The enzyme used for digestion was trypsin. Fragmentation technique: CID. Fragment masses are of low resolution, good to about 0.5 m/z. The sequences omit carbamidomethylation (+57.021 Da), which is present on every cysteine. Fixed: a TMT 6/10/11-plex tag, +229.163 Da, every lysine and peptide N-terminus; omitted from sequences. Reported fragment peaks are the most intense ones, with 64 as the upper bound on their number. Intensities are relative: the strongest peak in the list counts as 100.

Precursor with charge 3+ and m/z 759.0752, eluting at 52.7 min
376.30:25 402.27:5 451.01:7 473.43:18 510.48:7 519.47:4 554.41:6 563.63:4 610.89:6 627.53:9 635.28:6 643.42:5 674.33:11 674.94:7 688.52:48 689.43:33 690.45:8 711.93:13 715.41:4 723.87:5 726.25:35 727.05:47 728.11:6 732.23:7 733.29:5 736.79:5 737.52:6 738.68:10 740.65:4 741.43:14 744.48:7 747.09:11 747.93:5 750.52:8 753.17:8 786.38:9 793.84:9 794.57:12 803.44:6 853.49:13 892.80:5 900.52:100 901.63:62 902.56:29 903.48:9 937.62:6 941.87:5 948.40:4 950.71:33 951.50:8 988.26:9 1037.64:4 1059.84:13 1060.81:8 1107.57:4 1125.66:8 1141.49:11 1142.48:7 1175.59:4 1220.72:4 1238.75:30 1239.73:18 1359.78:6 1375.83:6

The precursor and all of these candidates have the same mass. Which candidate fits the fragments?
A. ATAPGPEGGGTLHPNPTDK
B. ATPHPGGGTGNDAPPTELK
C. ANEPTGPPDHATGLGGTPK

ATAPGPEGGGTLHPNPTDK, labeled A. b and y ions matched to peaks: 22 for A, 6 for B and 10 for C.

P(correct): 0.99
Fragment ions: 376.30 -> y1, 689.43 -> y4, 803.44 -> y5, 900.52 -> y6, 1037.64 -> y7, 519.47 -> y7++, 711.93 -> y12++, 937.62 -> y17++, 988.26 -> y18++, 402.27 -> b2, 627.53 -> b5, 1125.66 -> b11, 1238.75 -> b12, 1375.83 -> b13, 688.52 -> b13++, 793.84 -> b15++, 950.71 -> b18++, 786.38 -> y5-NH3, 674.33 -> y11-H2O++, 1107.57 -> b11-H2O, 554.41 -> b11-H2O++, 1220.72 -> b12-H2O, 610.89 -> b12-H2O++, 473.43 -> b3 or y2-H2O, 853.49 -> b7 or y15++, 753.17 -> prec-H2O+++, 690.45 -> y4 isotope, 901.63 -> y6 isotope, 1239.73 -> b12 isotope